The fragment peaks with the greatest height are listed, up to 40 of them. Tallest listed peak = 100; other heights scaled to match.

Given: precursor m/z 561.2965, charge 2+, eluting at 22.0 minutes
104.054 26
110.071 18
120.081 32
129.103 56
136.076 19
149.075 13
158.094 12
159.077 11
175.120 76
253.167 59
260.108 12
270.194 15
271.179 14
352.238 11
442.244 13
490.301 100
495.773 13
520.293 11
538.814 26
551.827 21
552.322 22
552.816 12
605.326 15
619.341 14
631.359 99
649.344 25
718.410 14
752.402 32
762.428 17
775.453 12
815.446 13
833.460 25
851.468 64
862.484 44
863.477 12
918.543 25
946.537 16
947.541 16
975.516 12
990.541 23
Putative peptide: MQSALAFTPR (99%)
Modifications: none
Formula: C49H80N14O14S
Theoretical neutral mass: 1120.5699 Da
Mass error: +7.6 ppm
Share of listed intensity explained: 24%
Bonds covered: 5 of 9
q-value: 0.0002
Residues whose order the peaks leave open: A4-A6, F7-P9
Annotation: {"y1": 175.120, "y4": 520.293, "y7": 775.453, "y8": 862.484, "y9": 990.541, "y9^2+": 495.773, "b2": 260.108, "y1-17": 158.094, "imm. M": 104.054, "imm. F": 120.081}
Probably co-isolated: LRVFDTTLR/2 at m/z 560.83, with b2 270.194, y4 490.301, y5 605.326, b5 631.359, y6 752.402, b7 833.460, y7 851.468, b8 946.537

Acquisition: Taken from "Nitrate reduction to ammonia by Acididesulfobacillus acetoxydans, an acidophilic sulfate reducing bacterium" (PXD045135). Sample species: Acididesulfobacillus acetoxydans. Sample details: strain: DSM 29876; material: cells; medium: anoxic basal medium with glycerol and yeast extract; time: mid-exponential phase; treatment: sulfate as electron acceptor (20 mM sulfate). Proteolytic enzyme: trypsin. MS instrument: Orbitrap Exploris 480 | fragmentation: HCD.